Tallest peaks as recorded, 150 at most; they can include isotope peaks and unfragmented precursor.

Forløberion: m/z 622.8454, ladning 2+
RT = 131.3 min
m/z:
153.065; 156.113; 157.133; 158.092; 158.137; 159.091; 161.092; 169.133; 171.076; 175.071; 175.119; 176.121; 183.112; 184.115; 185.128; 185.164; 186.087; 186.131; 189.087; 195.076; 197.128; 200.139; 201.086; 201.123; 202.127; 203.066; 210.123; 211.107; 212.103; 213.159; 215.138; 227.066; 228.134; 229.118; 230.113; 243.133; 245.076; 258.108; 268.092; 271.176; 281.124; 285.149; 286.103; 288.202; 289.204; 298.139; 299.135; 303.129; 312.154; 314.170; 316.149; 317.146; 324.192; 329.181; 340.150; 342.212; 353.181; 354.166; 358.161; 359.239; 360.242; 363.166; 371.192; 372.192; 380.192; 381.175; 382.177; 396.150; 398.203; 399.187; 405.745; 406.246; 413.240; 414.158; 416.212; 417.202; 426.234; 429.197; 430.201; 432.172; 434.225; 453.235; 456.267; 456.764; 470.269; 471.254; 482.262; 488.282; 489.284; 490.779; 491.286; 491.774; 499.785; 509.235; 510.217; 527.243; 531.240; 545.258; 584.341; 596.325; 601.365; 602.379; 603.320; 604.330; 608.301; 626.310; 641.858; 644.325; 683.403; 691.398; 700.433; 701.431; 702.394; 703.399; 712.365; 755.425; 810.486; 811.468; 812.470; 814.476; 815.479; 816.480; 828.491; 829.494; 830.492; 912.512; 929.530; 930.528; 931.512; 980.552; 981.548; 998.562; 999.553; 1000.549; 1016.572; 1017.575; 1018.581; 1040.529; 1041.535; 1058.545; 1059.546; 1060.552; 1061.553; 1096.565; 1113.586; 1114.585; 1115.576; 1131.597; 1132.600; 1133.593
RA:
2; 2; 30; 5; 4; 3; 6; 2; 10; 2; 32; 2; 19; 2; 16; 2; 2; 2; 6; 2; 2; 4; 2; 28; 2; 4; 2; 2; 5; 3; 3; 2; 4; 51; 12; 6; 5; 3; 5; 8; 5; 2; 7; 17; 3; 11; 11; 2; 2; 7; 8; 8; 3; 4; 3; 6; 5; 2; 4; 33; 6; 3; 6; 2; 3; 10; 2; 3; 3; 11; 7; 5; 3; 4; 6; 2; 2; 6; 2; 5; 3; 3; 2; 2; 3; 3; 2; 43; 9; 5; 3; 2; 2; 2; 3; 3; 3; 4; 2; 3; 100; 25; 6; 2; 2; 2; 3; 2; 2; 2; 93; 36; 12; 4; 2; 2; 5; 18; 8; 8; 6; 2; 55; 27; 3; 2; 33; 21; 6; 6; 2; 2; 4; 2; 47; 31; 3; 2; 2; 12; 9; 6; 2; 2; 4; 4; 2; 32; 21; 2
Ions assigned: y1 +R at 175.119; y2 +I at 288.202; y3 +A at 359.239; y4 +E at 488.282; y5 +L at 601.365; y6 +V at 700.433; y7 +Q at 828.491; y9 +ST at 1016.572; y10 +D at 1131.597; b2 +LD at 229.118; b3 +S at 316.149; b5 +TQ at 545.258; b6 +V at 644.325; y1-NH3 at 158.092; y2-NH3 at 271.176; y3-NH3 at 342.212; y4-H2O at 470.269; y4-NH3 at 471.254; y5-NH3 at 584.341; y6-NH3 at 683.403; y7-H2O at 810.486; y7-NH3 at 811.468; y7-H2O^2+ at 405.745; y8-NH3 at 912.512; y8-H2O^2+ at 456.267; y9-H2O at 998.562; y9-NH3 at 999.553; y9-H2O^2+ at 499.785; y10-H2O at 1113.586; b2-H2O at 211.107; b3-H2O at 298.139; b4-H2O at 399.187; b5-H2O at 527.243; b6-H2O at 626.310; a2 at 201.123; int. AI-CO at 157.133; int. ST-CO at 161.092; int. ST-H2O at 171.076; int. DS-CO at 175.071; int. AI at 185.128; int. VL-CO at 185.164; int. ST at 189.087; int. QV-CO at 200.139; int. EA at 201.086; int. DS at 203.066; int. TQ-H2O at 212.103; int. VL at 213.159; int. LE-CO at 215.138; int. QV at 228.134; int. TQ at 230.113; int. LE at 243.133; int. STQ-H2O at 299.135; int. LEA at 314.170; int. STQ at 317.146; int. TQV at 329.181; int. VLEA at 413.240; int. STQV at 416.212; int. DSTQ at 432.172; int. AI-CO isotope at 158.137; y1 isotope at 176.121; int. AI isotope at 186.131; a2 isotope at 202.127; y2 isotope at 289.204; y3 isotope at 360.242; y7-H2O^2+ isotope at 406.246; y8-H2O^2+ isotope at 456.764; y4 isotope at 489.284; y6 isotope at 701.431; y7-NH3 isotope at 812.470; y7 isotope at 829.494; y7 2nd isotope at 830.492; y9-NH3 isotope at 1000.549; y9 isotope at 1017.575; y9 2nd isotope at 1018.581; y10-H2O isotope at 1114.585; y10 isotope at 1132.600
Peptide call: LDSTQVLEAIR
Match confidence: high
Modified residues: none | Elemental formula: C53H93N15O19 | Calculated mass: 1243.6772 Da | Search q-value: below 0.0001 | From protein: Cation transporter (CAZ10_19680, A0A073A2Y9) | Position in protein: 46-56 | Neutral mass: 1243.676 Da | Order taken from the database: none

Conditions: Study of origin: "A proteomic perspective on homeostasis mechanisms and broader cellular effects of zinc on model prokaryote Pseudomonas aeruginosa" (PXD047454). The specimen is from Pseudomonas aeruginosa PAO1. Recorded for this sample: material: cells; medium: M9 minimal medium; time: 16 h (mid-log phase). The proteins had been digested by trypsin. Analysis was carried out on Q Exactive.